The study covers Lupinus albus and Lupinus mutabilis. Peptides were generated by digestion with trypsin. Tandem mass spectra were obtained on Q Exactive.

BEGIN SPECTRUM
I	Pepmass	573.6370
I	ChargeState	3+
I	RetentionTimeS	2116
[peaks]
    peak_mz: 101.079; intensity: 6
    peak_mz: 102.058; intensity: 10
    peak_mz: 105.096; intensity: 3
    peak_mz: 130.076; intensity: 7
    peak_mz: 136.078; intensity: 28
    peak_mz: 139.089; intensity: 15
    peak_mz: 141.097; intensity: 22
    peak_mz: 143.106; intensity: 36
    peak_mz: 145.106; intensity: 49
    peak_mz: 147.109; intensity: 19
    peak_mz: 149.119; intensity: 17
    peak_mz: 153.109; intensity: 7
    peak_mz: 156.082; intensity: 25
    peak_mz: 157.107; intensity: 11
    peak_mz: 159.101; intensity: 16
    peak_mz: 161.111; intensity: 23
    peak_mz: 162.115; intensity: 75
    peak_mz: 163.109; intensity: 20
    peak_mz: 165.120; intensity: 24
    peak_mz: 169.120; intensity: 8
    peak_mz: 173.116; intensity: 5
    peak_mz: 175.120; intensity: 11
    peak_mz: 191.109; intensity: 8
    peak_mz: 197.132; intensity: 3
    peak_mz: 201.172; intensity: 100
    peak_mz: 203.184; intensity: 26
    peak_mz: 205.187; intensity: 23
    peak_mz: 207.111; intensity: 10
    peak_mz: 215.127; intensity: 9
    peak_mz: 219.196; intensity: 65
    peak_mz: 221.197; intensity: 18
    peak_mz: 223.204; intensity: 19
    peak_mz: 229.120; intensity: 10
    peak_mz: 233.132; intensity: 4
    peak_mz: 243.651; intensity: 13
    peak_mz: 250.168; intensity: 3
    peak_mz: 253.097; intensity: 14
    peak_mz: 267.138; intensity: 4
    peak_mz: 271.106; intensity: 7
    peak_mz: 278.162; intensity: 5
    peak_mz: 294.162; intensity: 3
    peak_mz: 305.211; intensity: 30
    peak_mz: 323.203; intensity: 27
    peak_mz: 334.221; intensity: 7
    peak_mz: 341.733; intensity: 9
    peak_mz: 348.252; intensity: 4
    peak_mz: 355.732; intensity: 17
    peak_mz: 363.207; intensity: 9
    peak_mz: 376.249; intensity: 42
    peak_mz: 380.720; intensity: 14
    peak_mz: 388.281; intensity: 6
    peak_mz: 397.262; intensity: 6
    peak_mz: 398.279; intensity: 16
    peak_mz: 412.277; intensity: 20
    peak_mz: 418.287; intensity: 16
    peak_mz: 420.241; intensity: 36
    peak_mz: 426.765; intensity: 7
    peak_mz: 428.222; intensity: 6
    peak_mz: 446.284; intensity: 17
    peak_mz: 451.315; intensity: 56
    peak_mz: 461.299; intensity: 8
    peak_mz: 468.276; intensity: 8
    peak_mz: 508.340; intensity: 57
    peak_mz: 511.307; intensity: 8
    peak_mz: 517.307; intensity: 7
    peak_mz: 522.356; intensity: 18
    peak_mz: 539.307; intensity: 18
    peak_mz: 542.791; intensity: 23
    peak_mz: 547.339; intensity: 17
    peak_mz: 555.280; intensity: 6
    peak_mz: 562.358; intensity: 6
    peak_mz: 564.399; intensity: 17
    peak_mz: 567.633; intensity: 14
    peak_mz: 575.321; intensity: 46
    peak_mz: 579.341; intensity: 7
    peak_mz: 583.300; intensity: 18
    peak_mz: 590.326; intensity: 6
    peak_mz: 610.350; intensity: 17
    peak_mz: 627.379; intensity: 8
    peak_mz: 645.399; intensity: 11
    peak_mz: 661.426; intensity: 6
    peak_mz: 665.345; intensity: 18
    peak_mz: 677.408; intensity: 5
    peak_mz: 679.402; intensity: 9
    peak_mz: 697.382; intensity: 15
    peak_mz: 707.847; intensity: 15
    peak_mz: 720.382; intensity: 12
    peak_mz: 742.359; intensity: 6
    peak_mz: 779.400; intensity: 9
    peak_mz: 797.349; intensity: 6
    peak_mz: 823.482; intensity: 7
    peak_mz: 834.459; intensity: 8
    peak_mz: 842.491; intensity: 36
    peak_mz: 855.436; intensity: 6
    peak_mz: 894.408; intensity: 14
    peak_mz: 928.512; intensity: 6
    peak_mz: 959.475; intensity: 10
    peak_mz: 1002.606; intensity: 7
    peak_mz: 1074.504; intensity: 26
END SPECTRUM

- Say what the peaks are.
  tag ion at 305.211, y3²⁺ at 323.203, a1 at 348.252, b1 at 376.249, y4²⁺ at 380.720, y1 at 451.315, y2 at 508.340, b2 at 539.307, y7²⁺ at 555.280, p-H2O³⁺ at 567.633, b3 at 610.350, y3 at 645.399, b4 at 697.382, b6 at 959.475, b7 at 1074.504

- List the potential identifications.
  [+304.2054]-AYASFDDHGK[+304.2054] (prob. 0.99)

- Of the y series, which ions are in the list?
  y1, y2, y3, y4 and y7.

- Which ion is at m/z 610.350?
  m/z 610.350, ion b3, the first 3 residues (AYA), charge 1+.